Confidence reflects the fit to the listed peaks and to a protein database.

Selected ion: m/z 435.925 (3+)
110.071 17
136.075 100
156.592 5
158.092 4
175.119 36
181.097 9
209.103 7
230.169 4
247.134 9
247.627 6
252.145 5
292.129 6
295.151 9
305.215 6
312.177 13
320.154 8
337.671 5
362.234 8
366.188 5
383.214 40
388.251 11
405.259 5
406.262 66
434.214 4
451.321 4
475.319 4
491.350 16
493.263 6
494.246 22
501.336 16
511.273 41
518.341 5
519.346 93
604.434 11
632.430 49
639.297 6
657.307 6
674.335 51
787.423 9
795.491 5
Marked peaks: 175.119 y1 +R, 312.177 y2 +H, 156.592 y2^2, 383.214 y3 +A, 511.273 y4 +Q, 674.335 y5 +Y, 337.671 y5^2, 787.423 y6 +L, 406.262 b1 +(+304.21)-T, 519.346 b2 +L, 632.430 b3 +L, 795.491 b4 +Y, 158.092 y1-17, 295.151 y2-17, 366.188 y3-17, 493.263 y4-18, 494.246 y4-17, 247.627 y4-17^2, 657.307 y5-17, 501.336 b2-18, 491.350 a2, 604.434 a3, 209.103 AH internal, 292.129 YQ internal, 110.071 imm. H, 136.075 imm. Y, 305.215 tag ion
Sequences that fit:
1) (+304.21)-TLLYQAHR (confidence 0.99)
Modifications: a TMTpro tag on the N-terminus
Elemental formula: C53[13C]7H97N15[15N]2O15
Cleavages seen: 7 of 7
Protein match: Neutral alpha-glucosidase AB (GANAB, Q14697)
Location: 713-720
Protein's organism: Homo sapiens
Measured neutral mass: 1304.753 Da
Specificity: one end was not made by the enzyme
Order not fixed by the main ion series: none

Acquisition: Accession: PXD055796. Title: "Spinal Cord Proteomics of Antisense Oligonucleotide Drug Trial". Species: Homo sapiens. Experimental condition: run type: fraction series; material: spinal cord tissue; extract: high-pH reversed-phase peptide fraction; fraction: 06. Enzyme: trypsin. Fragmentation was carried out by HCD, with Orbitrap Astral as the instrument.